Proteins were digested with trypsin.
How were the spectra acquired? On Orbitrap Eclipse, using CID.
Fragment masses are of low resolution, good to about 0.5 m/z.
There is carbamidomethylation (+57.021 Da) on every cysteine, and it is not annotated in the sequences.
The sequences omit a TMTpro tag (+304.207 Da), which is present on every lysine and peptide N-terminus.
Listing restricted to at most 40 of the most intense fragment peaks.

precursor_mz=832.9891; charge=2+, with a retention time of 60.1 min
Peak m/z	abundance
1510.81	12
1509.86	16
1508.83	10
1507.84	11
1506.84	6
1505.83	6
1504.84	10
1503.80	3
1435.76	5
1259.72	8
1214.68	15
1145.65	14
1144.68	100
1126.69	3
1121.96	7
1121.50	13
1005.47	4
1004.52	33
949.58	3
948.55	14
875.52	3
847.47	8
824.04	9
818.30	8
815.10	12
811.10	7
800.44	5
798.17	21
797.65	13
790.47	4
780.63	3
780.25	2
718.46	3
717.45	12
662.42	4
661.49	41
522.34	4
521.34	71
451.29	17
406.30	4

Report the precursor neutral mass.
1663.964 Da, from (m/z − 1.00728) × 2.

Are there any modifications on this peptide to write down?
No modifications to list.

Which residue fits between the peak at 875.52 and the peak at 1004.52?
The observed gap, 129.00, agrees with the residue mass of glutamate (E), 129.04.

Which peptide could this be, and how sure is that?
{"TDPVTGEPIK": 0.99}

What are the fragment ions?
b1 406.30
y1 451.29
b2 521.34
b2 13C 522.34
y3 661.49
y3 13C 662.42
b4 717.45
b4 13C 718.46
y4 790.47
b5-H2O 800.44
precursor-H2O 2+ 824.04
y5 847.47
b6 875.52
y6 948.55
y6 13C 949.58
b7 1004.52
b7 13C 1005.47
y8-H2O 1126.69
y8 1144.68
y8 13C 1145.65
b9 1214.68
y9 1259.72

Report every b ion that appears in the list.
b1, b2, b4, b6, b7 and b9.

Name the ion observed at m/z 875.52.
m/z: 875.52 | Ion: b6 | Description: the first 6 residues (TDPVTG), charge 1+

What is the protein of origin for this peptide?
Putative carboxypeptidase (KY5_7109, A0A291QKS6), residues 246 to 255.

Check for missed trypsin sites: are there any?
No, none.